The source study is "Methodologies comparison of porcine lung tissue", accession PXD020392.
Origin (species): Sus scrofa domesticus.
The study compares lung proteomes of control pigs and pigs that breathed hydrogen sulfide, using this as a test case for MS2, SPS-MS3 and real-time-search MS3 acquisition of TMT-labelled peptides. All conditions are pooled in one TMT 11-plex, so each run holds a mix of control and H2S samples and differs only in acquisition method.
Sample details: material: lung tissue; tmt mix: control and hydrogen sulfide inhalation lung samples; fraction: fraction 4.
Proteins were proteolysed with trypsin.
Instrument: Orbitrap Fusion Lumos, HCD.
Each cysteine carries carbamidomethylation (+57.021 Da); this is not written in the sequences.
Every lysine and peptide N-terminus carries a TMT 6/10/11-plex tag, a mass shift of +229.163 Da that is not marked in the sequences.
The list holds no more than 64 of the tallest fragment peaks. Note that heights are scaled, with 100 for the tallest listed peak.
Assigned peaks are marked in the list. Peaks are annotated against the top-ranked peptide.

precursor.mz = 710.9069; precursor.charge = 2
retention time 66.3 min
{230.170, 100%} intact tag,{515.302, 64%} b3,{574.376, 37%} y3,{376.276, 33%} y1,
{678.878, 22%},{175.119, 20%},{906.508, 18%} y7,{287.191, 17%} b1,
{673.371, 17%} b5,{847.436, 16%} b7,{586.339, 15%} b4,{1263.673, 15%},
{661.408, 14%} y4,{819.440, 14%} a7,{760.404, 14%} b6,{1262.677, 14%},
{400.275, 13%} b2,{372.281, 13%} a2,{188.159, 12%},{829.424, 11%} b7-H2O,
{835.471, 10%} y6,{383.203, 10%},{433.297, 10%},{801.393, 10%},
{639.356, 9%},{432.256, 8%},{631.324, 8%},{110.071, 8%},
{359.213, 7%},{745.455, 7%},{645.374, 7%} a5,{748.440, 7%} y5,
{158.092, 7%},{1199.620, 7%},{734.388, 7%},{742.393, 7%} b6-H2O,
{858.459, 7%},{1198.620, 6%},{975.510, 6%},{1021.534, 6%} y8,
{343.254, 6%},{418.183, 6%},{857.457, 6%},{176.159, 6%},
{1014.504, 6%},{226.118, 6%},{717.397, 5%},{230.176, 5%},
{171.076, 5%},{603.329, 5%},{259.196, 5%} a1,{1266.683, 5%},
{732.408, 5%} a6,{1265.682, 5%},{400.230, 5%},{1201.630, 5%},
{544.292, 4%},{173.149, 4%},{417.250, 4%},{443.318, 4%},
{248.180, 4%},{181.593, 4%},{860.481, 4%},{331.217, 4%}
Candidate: GLDASSSPTK 99%
Modifications: only the fixed ones | Formula: C55[13C]8H107N13[15N]2O21 | Calculated monoisotopic mass: 1419.7975 Da | Precursor error: +1.2 ppm | Measured neutral mass: 1419.799 Da | Residues whose order the peaks leave open: P8-T9